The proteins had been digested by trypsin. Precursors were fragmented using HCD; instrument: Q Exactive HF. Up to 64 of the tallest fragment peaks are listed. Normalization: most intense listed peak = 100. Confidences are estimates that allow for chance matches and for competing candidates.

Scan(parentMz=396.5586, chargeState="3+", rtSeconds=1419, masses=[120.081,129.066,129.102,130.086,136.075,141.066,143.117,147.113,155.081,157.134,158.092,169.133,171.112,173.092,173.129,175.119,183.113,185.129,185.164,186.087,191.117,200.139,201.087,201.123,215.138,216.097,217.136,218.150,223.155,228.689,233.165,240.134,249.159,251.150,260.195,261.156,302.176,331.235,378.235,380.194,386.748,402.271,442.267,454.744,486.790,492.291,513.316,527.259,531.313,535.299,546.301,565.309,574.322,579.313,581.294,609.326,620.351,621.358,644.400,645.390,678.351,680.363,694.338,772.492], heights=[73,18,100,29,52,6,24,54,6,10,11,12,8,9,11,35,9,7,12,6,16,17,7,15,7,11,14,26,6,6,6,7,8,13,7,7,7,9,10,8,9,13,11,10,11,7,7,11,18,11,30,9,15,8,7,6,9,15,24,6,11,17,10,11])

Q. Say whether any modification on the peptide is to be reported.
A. Nope.

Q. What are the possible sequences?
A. TNAEKLEALAK
How sure: firm, 99%
Competing matches: n/a

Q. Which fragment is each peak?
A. {"y1": 147.11, "y2": 218.15, "y3": 331.24, "y4": 402.27, "y5": 531.31, "y6": 644.40, "y7": 772.49, "y7 2+": 386.75, "y9 2+": 486.79, "b2": 216.10, "y1-H2O": 129.10, "y1-NH3": 130.09, "y2-H2O": 200.14, "y2-NH3": 201.12, "y7-NH3 2+": 378.24, "y8-H2O 2+": 442.27, "y10-NH3 2+": 535.30}